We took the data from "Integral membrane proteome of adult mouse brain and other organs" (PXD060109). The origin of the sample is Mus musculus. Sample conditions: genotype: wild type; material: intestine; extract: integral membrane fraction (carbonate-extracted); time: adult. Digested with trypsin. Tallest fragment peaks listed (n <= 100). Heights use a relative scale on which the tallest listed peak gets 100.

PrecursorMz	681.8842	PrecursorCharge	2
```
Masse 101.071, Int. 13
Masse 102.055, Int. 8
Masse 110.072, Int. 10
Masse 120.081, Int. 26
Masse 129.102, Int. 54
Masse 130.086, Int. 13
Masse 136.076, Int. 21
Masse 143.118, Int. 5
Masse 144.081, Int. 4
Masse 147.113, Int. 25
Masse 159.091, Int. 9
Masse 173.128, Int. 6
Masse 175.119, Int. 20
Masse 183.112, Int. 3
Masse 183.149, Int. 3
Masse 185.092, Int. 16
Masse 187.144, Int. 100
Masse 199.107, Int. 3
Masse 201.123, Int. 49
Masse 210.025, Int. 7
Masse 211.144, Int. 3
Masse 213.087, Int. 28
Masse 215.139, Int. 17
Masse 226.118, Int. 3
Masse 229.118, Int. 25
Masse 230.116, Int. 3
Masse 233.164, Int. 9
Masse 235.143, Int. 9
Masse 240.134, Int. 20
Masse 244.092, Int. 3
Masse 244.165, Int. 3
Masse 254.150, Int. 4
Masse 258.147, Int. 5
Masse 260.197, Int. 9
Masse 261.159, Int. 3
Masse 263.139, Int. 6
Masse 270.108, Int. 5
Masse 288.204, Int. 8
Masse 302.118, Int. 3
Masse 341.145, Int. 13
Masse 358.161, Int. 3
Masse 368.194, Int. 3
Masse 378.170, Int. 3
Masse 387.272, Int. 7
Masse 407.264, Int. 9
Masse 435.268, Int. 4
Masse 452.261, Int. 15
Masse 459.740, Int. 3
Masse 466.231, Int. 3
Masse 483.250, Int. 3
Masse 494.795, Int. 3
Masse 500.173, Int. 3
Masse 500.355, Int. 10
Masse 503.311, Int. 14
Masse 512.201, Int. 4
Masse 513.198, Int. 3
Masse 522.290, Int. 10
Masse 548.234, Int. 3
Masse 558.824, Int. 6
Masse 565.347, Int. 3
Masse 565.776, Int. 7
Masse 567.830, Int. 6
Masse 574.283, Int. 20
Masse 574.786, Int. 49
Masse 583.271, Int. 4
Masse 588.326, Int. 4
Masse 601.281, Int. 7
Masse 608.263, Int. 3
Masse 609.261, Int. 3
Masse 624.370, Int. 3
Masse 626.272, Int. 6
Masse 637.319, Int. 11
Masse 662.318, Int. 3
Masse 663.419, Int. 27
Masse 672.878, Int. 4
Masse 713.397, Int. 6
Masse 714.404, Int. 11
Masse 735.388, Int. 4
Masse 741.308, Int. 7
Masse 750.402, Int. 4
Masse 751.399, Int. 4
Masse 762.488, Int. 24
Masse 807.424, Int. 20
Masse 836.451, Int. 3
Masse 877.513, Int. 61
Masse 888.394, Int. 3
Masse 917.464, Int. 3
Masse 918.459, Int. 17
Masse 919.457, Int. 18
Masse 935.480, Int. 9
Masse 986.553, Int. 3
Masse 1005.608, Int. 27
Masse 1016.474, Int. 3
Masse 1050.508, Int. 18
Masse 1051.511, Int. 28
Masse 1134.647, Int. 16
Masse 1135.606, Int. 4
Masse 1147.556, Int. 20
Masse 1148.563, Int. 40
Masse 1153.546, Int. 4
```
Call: DLEKDVYLVIR
Estimated confidence: near certain
Precursor error: -1.2 ppm | Matched intensity: 29% | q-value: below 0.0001 | Taxon: Mus musculus | Precursor neutral mass: 1361.754 Da | Order not shown by the fragments: none
Peak labels: {"y1": 175.119, "y2": 288.204, "y3": 387.272, "y4": 500.355, "y5": 663.419, "y6": 762.488, "y7": 877.513, "y8": 1005.608, "y8^2": 503.311, "y9": 1134.647, "y9^2": 567.830, "y10^2": 624.370, "b2": 229.118, "b3": 358.161, "b5": 601.281, "y8-NH3^2": 494.795, "y9-H2O^2": 558.824, "b5-H2O": 583.271, "a2": 201.123, "p-H2O^2": 672.878, "imm. E": 102.055, "imm. Y": 136.076}
Further peaks fit a co-eluting peptide: TLPDQGLDDFLK (2+, m/z 681.35): y1 147.113, b2 215.139, y2 260.197, y3 407.264, y4 522.290, y5 637.319, y6 750.402, y7 807.424, y8 935.480, y9 1050.508, y10 1147.556